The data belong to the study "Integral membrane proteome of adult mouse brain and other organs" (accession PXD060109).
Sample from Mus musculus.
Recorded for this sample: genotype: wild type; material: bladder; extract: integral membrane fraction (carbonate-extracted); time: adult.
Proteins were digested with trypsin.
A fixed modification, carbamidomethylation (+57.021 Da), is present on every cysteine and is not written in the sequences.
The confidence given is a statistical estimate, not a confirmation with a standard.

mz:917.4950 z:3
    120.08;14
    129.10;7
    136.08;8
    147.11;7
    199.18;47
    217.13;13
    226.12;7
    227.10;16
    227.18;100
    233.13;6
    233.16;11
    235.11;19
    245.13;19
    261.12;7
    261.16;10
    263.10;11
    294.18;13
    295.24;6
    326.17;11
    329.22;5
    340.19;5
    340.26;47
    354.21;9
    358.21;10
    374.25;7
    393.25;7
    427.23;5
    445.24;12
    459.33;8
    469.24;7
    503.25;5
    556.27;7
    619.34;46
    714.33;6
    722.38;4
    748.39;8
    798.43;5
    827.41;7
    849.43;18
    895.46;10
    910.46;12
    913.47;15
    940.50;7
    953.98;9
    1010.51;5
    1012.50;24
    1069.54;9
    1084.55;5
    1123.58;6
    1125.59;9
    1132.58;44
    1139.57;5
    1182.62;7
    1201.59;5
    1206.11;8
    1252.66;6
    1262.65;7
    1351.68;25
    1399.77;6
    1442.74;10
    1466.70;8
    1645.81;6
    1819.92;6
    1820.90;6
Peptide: LLLFPFLSPQKDPEIYTEPEVFK, 99%
Formula: C134H200N26O36
Intensity explained: 75%
Protein's organism: Mus musculus
Precursor neutral mass: 2749.463 Da
Stretches of unproven order: P5-F6, P9-K11, P13-E14, P19-E20
Assignments:
    120.08;14 = imm F
    129.10;7 = y1-H2O
    136.08;8 = imm Y
    147.11;7 = y1
    199.18;47 = a2
    217.13;13 = int FP-CO
    226.12;7 = int PQ
    227.10;16 = int PE
    227.18;100 = b2
    233.13;6 = none
    233.16;11 = int LF-CO
    235.11;19 = none
    245.13;19 = int FP
    261.12;7 = none
    261.16;10 = int LF
    263.10;11 = none
    294.18;13 = y2
    295.24;6 = none
    326.17;11 = int PEV
    329.22;5 = none
    340.19;5 = none
    340.26;47 = b3
    354.21;9 = int PQK
    358.21;10 = int LFP
    374.25;7 = none
    393.25;7 = y3
    427.23;5 = none
    445.24;12 = int PFLS
    459.33;8 = none
    469.24;7 = int PQKD
    503.25;5 = int PEIY
    556.27;7 = none
    619.34;46 = y5
    714.33;6 = none
    722.38;4 = none
    748.39;8 = y6
    798.43;5 = none
    827.41;7 = none
    849.43;18 = y7
    895.46;10 = none
    910.46;12 = y15(2+)
    913.47;15 = none
    940.50;7 = none
    953.98;9 = y16(2+)
    1010.51;5 = y17(2+)
    1012.50;24 = y8
    1069.54;9 = none
    1084.55;5 = none
    1123.58;6 = y19-H2O(2+)
    1125.59;9 = y9
    1132.58;44 = y19(2+)
    1139.57;5 = none
    1182.62;7 = none
    1201.59;5 = none
    1206.11;8 = y20(2+)
    1252.66;6 = none
    1262.65;7 = y21(2+)
    1351.68;25 = y11
    1399.77;6 = none
    1442.74;10 = none
    1466.70;8 = y12
    1645.81;6 = none
    1819.92;6 = y15
    1820.90;6 = none